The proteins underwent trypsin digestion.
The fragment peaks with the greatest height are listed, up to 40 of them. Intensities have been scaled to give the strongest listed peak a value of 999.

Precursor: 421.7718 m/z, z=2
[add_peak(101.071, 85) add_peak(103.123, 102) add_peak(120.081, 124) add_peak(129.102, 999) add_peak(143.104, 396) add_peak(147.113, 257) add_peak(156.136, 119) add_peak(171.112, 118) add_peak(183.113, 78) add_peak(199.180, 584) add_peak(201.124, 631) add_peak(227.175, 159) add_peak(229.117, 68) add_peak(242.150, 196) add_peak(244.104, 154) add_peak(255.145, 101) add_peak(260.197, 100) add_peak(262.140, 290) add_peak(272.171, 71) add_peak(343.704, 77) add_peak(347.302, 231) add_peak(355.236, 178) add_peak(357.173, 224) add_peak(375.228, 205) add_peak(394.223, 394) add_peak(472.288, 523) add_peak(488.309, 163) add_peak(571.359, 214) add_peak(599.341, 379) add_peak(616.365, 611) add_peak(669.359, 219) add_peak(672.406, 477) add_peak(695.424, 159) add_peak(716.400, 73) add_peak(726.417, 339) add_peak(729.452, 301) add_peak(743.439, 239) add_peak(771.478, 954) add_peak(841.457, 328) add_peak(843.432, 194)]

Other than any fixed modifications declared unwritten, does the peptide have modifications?
No modifications to list.

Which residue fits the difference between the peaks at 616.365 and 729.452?
The step is 113.087; leucine or isoleucine (L/I) has residue mass 113.084 and matches it.

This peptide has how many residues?
Residue count: 7.

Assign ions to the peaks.
101.071 -> immonium Q, 129.102 -> y_1-H2O, 147.113 -> y_1, 199.180 -> a_2, 227.175 -> b_2, 262.140 -> y_2, 355.236 -> b_3, 375.228 -> y_3, 488.309 -> y_4, 599.341 -> y_5-NH3, 616.365 -> y_5, 729.452 -> y_6

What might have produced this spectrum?
LLQLIDK
Probability correct: 90%
Next best: nothing close

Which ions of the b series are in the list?
b2 and b3.